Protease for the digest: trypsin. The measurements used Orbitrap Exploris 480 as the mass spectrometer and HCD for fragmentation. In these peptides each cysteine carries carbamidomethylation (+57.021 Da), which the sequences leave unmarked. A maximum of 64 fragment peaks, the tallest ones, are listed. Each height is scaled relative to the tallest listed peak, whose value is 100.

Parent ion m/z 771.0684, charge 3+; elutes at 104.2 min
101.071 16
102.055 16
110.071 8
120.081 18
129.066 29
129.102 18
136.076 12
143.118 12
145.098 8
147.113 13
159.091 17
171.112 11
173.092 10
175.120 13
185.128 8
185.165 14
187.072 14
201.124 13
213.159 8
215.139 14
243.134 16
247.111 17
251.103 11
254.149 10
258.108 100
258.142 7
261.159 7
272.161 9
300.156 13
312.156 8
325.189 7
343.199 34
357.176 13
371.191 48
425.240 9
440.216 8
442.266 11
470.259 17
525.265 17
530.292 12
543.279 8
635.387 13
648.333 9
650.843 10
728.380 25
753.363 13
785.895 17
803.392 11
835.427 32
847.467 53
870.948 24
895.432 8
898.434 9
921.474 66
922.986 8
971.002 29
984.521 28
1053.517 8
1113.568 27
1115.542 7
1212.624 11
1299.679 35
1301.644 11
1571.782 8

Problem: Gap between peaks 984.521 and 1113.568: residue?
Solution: Measured gap 129.047 versus residue mass 129.043: a match to glutamate (E).

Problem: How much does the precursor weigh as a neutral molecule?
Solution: 2310.183 Da, obtained as 3 × (m/z − 1.00728).

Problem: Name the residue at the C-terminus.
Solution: R, arginine.

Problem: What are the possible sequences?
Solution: AGEIVTAVDGVSVEHPDALLYR [99%]

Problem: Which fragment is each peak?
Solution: a2 (101.07); imm(E) (102.06); imm(H) (110.07); b2 (129.07); imm(Y) (136.08); internal AV-CO (143.12); internal TA-CO (145.10); internal AV (171.11); internal TA (173.09); y1 (175.12); internal AL (185.13); internal IV-CO (185.17); internal GE (187.07); internal VT (201.12); internal IV (213.16); internal EI-CO (215.14); internal EI (243.13); internal VTA-H2O (254.15); b3 (258.11); internal VTA (272.16); internal GEI (300.16); a4 (343.20); b4 (371.19); a5 (442.27); b5 (470.26); y5 (635.39); y13^2 (728.38); y14^2 (785.90); y15^2 (835.43); y7 (847.47); y16^2 (870.95); y17^2 (921.47); y18^2 (971.00); y8 (984.52); y9 (1113.57); y10 (1212.62); y11 (1299.68)

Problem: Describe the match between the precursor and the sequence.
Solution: The theoretical m/z is 771.0691, which gives an error of -1.0 ppm.

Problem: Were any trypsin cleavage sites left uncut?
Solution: It has none.

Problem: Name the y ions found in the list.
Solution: y1, y5, y7, y8, y9, y10, y11, y13, y14, y15, y16, y17 and y18.